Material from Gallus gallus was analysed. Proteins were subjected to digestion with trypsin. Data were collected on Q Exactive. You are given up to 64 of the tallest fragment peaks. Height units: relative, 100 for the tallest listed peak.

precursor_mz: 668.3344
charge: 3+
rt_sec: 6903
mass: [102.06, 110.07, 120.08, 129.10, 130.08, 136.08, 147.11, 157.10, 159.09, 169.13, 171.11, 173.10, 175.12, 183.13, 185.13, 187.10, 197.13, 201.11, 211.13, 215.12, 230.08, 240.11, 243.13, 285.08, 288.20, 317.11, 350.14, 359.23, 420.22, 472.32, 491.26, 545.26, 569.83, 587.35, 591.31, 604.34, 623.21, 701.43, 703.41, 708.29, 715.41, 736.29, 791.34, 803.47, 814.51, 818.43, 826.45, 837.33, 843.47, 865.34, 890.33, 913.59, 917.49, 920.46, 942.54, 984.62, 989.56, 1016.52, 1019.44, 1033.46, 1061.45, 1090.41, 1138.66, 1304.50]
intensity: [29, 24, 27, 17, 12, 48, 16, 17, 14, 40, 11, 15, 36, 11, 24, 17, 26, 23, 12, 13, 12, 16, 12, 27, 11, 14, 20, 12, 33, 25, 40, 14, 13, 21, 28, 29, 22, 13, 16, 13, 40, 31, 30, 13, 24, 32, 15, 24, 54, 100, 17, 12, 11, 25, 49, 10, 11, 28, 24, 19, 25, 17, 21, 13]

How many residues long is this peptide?
The peptide is 17 residues long.

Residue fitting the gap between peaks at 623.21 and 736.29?
Subtraction gives 113.08, which matches the residue mass of leucine or isoleucine (L/I) (113.08).

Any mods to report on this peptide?
Yes, specifically methylthio (MMTS) blocking on C4.

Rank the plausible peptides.
RMEC(mmts)GLEPVVQQDIAIR
Match confidence: firm
Alternatives: nothing close

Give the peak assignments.
Imm-E 102.06, y1+ 175.12, y2+ 288.20, y4+ 472.32, y10++ 569.83, y5+ 587.35, b5+ 623.21, a6+ 708.29, y6+ 715.41, b6+ 736.29, y7-NH3+ 826.45, y7+ 843.47, b7+ 865.34, y8+ 942.54, a9+ 1033.46, b9+ 1061.45, y10+ 1138.66

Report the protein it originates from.
Ig mu chain C region (P01875), residues 202 to 218; the same sequence is also encoded elsewhere (other genes: 1).

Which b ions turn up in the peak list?
b5, b6, b7 and b9.